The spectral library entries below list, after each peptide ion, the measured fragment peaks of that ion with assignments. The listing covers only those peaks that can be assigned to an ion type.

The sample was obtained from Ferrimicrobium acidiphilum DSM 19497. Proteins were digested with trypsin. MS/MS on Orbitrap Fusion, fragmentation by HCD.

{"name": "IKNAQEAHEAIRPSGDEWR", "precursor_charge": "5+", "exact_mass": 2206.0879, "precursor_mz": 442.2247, "Mz": [158.0910, 175.1177, 242.1844, 356.2281, 361.1973, 472.2310, 484.9040, 490.2402, 501.7435, 508.5838, 551.5984, 558.2831, 593.8024, 617.9635, 655.9767, 656.3129, 658.3243, 726.8533, 762.3716, 826.8943, 827.3983, 846.3749, 882.4136, 890.9282], "i": [71, 145, 71, 103, 571, 131, 417, 192, 73, 286, 239, 158, 576, 283, 384, 580, 999, 319, 194, 204, 250, 188, 66, 95], "label": ["y1-NH3", "y1", "b2", "b3", "y2", "y3-H2O", "y12+++", "y3", "y8++", "y13+++", "y14+++", "y9++", "y10++", "y16+++", "y17+++", "y17+++ 13C", "y11++", "y12++", "y13++", "y14++", "y14++ 13C", "y7", "y15-NH3++", "y15++"]}
P(correct): 99%

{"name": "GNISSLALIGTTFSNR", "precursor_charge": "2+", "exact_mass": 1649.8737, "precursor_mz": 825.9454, "Mz": [172.0709, 257.1610, 285.1561, 359.1936, 372.1873, 376.1951, 459.2231, 523.2653, 555.2793, 615.3469, 624.3110, 625.3251, 626.3148, 643.3414, 725.3574, 738.4080, 739.4034, 756.4275, 764.3631, 782.3785, 869.5138, 895.4625, 1008.5471, 1079.5833, 1192.6691, 1279.6957, 1366.7314, 1367.7358], "i": [76, 38, 57, 40, 39, 78, 42, 62, 44, 36, 91, 49, 145, 77, 195, 46, 134, 146, 39, 999, 89, 544, 446, 427, 119, 108, 143, 185], "label": ["b2", "a3", "b3", "SSLA internal", "b4", "y3", "b5", "y4", "b6-NH3", "a7", "y5", "b7-H2O", "b7-NH3", "b7", "y6", "b8-H2O", "b8-NH3", "b8", "y7-H2O", "y7", "b9", "y8", "y9", "y10", "y11", "y12", "y13", "y13 13C"]}
P(correct): 99%